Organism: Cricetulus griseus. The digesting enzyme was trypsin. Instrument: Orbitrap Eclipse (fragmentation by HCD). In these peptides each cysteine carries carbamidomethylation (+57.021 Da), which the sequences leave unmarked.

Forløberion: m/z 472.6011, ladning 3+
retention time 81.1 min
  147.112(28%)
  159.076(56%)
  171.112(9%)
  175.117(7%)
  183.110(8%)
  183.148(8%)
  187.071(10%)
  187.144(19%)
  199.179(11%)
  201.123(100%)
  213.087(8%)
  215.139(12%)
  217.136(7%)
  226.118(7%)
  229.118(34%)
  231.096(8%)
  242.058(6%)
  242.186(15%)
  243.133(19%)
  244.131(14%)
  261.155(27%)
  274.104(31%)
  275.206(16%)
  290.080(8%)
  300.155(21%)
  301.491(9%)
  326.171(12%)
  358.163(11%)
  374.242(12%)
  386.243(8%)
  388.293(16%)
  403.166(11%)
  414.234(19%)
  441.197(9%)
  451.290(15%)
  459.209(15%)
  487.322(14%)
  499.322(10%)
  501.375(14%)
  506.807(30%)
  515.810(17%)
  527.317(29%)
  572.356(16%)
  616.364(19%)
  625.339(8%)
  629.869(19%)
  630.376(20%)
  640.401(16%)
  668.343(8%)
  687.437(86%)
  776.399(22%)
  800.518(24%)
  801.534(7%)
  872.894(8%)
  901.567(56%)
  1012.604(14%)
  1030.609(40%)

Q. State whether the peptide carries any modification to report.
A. No.

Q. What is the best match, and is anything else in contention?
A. KDGIILCELINK
Certainty: 99%

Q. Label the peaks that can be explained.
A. 527.317 [b5] | 147.112 [y1] | 261.155 [y2] | 776.399 [y6] | 616.364 [y5] | 414.234 [b4] | 640.401 [b6] | 487.322 [y4] | 244.131 [b2] | 374.242 [y3] | 499.322 [a5] | 226.118 [b2-18]

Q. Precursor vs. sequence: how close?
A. Theoretical m/z = 472.6024, thus error = -2.8 ppm.